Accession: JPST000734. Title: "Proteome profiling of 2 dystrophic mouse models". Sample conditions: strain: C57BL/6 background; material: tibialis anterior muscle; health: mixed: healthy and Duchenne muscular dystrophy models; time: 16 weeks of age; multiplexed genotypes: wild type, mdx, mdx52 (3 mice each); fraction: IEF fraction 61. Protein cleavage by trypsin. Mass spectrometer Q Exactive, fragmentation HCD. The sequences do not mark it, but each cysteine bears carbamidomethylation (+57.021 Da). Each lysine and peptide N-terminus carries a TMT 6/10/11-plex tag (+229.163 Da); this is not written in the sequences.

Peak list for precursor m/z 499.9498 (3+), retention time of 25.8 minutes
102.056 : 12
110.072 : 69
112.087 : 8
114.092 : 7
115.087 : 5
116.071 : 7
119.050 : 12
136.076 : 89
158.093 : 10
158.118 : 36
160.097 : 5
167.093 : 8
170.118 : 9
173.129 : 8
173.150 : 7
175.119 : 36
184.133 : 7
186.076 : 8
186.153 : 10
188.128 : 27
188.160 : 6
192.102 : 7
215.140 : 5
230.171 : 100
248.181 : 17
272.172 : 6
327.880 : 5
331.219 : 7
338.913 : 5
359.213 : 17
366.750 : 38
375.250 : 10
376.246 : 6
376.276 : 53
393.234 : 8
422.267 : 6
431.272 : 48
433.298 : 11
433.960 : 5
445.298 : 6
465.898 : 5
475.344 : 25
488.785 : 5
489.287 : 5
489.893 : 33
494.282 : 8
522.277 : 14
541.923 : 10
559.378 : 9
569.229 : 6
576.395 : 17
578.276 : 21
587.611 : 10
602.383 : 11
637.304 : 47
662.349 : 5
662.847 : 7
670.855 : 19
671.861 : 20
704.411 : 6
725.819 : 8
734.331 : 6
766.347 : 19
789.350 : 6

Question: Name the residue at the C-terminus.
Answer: Arginine [R].

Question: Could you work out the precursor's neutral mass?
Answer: Neutral mass = 3 × (m/z − 1.00728) = 1496.828 Da.

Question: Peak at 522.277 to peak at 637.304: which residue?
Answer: Measured gap 115.027 versus residue mass 115.027: a match to aspartate (D).

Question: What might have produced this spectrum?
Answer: YEDEISKR 0.95

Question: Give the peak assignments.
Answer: 102.056 (E immonium) | 112.087 (R-NH3 immonium) | 136.076 (Y immonium) | 158.093 (y(1)-NH3) | 175.119 (y(1)) | 230.171 (cleaved tag) | 366.750 (y(4)++) | 393.234 (b(1)) | 422.267 (y(5)-H2O++) | 431.272 (y(5)++) | 488.785 (y(6)++) | 489.287 (y(6)++ isotope) | 522.277 (b(2)) | 602.383 (y(3)-NH3) | 637.304 (b(3)) | 766.347 (b(4))

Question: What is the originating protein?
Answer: Keratin, type II cytoskeletal 80 (Krt80, Q0VBK2), residues 171 to 178 (other genes whose proteins hold it: 1).

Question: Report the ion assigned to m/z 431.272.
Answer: m/z 431.272 is identified as y(5)++, representing the last 5 residues (EISKR), charge 2+.

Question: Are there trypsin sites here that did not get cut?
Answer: Missed sites: 1, after K7.

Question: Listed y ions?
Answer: y1, y4, y5 and y6.